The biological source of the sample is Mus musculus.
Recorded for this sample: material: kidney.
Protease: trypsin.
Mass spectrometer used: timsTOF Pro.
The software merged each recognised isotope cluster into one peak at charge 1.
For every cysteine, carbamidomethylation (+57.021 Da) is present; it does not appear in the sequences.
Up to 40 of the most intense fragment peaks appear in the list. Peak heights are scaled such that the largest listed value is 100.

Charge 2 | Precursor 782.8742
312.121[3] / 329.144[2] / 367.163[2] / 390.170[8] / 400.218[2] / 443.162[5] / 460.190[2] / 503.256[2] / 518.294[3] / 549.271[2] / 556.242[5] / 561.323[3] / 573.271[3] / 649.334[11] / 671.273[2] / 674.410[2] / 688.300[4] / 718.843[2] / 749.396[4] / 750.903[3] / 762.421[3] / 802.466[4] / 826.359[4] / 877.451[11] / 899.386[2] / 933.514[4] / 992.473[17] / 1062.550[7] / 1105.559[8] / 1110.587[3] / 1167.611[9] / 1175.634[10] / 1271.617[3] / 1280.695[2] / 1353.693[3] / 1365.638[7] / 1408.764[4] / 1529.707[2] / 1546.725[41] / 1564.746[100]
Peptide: QAEMLDDLMEK[hydroxyisobutyryl]R, 0.90
PTMs: hydroxyisobutyrylation on K11; Chemical formula: C64H109N17O24S2; Theoretical neutral mass: 1563.7273 Da; Explained intensity: 60%; Cleavages seen: 9 of 11; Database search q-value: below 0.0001; From protein: Adenylate kinase 2, mitochondrial (Ak2, Q9WTP6); Organism: Mus musculus; Observed mass: 1563.734 Da
Explained peaks:
312.121[3] (b3-NH3+) / 329.144[2] (b3+) / 367.163[2] (n/a) / 390.170[8] (n/a) / 400.218[2] (n/a) / 443.162[5] (b4-NH3+) / 460.190[2] (b4+) / 503.256[2] (n/a) / 518.294[3] (y3+) / 549.271[2] (n/a) / 556.242[5] (b5-NH3+) / 561.323[3] (n/a) / 573.271[3] (b5+) / 649.334[11] (y4+) / 671.273[2] (b6-NH3+) / 674.410[2] (n/a) / 688.300[4] (b6+) / 718.843[2] (y11++) / 749.396[4] (n/a) / 750.903[3] (n/a) / 762.421[3] (y5+) / 802.466[4] (n/a) / 826.359[4] (n/a) / 877.451[11] (y6+) / 899.386[2] (b8-NH3+) / 933.514[4] (n/a) / 992.473[17] (y7+) / 1062.550[7] (n/a) / 1105.559[8] (y8+) / 1110.587[3] (n/a) / 1167.611[9] (n/a) / 1175.634[10] (n/a) / 1271.617[3] (n/a) / 1280.695[2] (n/a) / 1353.693[3] (n/a) / 1365.638[7] (y10+) / 1408.764[4] (n/a) / 1529.707[2] (n/a) / 1546.725[41] (n/a) / 1564.746[100] (prec+)